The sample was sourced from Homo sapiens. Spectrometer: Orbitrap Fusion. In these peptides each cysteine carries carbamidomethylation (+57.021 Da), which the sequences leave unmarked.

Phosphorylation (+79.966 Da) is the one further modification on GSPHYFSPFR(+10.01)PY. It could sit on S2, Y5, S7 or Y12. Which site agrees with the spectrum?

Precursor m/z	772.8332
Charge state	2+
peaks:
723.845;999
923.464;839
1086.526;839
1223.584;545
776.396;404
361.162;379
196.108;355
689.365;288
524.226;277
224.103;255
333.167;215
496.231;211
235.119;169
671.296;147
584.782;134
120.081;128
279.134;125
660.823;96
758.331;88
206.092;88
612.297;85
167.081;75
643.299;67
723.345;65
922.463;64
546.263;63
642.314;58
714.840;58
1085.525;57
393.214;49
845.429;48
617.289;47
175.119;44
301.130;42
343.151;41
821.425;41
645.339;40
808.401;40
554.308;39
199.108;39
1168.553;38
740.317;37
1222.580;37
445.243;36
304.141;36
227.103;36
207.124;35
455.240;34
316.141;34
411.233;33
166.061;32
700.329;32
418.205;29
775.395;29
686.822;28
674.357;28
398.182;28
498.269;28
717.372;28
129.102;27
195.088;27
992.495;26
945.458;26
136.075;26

y(10)^2+ at 660.823, y(8) at 1086.526 and y(9) at 1223.584 can be explained by S2 but not by Y5. On the basis of y(7) at 923.464, y(8) at 1086.526 and y(9) at 1223.584, the site that fits is S2, not S7. With the modification on S2 there is a fit to y(7) at 923.464, y(8) at 1086.526 and y(9) at 1223.584; with it on Y12 there is not. site: S2 | peptide: GS(+79.97)PHYFSPFR(+10.01)PY.

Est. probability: 0.99
Assigned peaks: y(2) (279.134) | y(3) (445.243) | y(5) (689.365) | y(6) (776.396) | y(7) (923.464) | y(8) (1086.526) | y(9) (1223.584) | y(9)^2+ (612.297) | y(10)^2+ (660.823) | b(3)-H3PO4 (224.103) | b(4)-H3PO4 (361.162) | b(5)-H3PO4 (524.226) | b(6)-H3PO4 (671.296) | b(7)-H3PO4 (758.331) | b(10)-H3PO4 (1168.553) | b(10)-H3PO4^2+ (584.782) | parent-H3PO4^2+ (723.845) | internal PH-CO (207.124) | internal PH (235.119) | internal HY (301.130) | internal PHY (398.182) | internal PFR(+10.01) (411.233) | internal SPFR(+10.01) (498.269) | immonium F (120.081) | immonium Y (136.075)